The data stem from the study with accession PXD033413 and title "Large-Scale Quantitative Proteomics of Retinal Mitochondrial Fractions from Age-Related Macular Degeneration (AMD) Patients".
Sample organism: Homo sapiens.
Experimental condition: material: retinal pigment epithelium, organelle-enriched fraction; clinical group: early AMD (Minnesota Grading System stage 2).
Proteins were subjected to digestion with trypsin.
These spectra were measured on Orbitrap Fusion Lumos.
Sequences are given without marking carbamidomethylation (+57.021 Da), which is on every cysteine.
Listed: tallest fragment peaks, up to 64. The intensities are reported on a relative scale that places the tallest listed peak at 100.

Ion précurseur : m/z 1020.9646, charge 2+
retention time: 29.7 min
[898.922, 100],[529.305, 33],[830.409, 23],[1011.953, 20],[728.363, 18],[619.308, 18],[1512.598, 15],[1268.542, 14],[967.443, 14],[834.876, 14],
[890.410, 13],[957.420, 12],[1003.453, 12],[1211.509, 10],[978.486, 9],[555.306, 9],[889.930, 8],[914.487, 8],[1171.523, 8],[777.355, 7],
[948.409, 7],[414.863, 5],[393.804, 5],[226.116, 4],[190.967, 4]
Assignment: EDPEDRKPEDWDERPK
P(correct): 90%
Next best: none
Explained intensity: 67%; Bonds covered: 6 of 15; From protein: Calnexin (CANX, P27824); Position in protein: 277-292; Organism: Homo sapiens; Termini: one end was not made by the enzyme
Peak assignments:
y4	529.31
y11^2	728.36
y12-NH3^2	777.36
y6	830.41
y14-NH3^2	890.41
y14^2	898.92
b8	967.44
precursor-H2O^2	1011.95
y9	1171.52
b10	1211.51
b12	1512.60